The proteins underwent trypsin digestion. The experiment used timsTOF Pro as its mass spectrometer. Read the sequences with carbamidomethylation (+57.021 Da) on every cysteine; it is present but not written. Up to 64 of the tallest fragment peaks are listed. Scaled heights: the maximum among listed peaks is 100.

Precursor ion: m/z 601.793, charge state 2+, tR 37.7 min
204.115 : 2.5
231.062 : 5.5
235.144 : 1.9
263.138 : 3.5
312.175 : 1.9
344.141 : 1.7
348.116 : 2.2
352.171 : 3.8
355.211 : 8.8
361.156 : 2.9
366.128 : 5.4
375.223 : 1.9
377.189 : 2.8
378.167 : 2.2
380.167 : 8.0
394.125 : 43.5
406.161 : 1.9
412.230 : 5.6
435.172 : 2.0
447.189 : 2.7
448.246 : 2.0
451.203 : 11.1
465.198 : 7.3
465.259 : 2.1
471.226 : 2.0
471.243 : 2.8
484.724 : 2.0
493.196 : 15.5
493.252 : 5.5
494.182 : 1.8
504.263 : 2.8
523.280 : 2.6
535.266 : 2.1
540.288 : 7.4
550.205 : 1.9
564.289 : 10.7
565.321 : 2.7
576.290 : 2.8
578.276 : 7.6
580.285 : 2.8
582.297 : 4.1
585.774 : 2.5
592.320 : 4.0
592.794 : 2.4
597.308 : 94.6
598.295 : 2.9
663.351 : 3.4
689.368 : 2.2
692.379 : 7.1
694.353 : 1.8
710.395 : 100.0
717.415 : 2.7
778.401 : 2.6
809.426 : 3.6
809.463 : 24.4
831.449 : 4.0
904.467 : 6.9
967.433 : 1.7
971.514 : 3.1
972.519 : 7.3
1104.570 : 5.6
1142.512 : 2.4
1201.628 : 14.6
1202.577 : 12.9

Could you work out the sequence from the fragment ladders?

The 2+ precursor at m/z 601.793 corresponds to a neutral mass of 1201.571 Da.

Beginning at water plus a proton (19.018), read the y ions from the C-terminus:
y? 355.211: +336.193 = an unread stretch
y? 412.230: +57.019 = G
y? 540.288: +128.058 = Q
y? 597.308: +57.020 = G
y? 710.395: +113.087 = L/I
y? 809.463: +99.068 = V
y? 972.519: +163.056 = Y
Intact peptide (MH+) less the final y ion: 230.06 = possibly D + D

b ladder from the N-terminus, baseline proton = 1.007:
b2 231.062: +230.055 = possibly D + D
b3 394.125: +163.063 = Y
b4 493.196: +99.071 = V

That gives <gap 230.055>YVLGQG<gap 336.193>; these steps do not settle the rest. I and L are not distinguished.

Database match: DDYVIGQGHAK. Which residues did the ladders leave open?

The gap of 230.055 is DD, calculated 230.054.
The gap of 336.193 is HAK, calculated 336.191.
Its calculated mass is 1201.573 Da, and the precursor gives 1201.571.

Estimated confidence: 99%
Assigned peaks:
m/z 710.40: y7
m/z 597.31: y6
m/z 394.13: b3
m/z 809.46: y8
m/z 493.20: b4
m/z 1202.58: precursor
m/z 355.21: y3
m/z 380.17: int. GQGH
m/z 540.29: y5
m/z 972.52: y9
m/z 465.20: a4
m/z 412.23: y4
m/z 231.06: b2
m/z 366.13: a3
m/z 263.14: int. YV
m/z 580.29: y6-NH3
m/z 592.79: precursor-H2O^2+
m/z 378.17: int. DYV
m/z 535.27: y10-H2O^2+
m/z 235.14: int. YV-CO
m/z 967.43: b9-H2O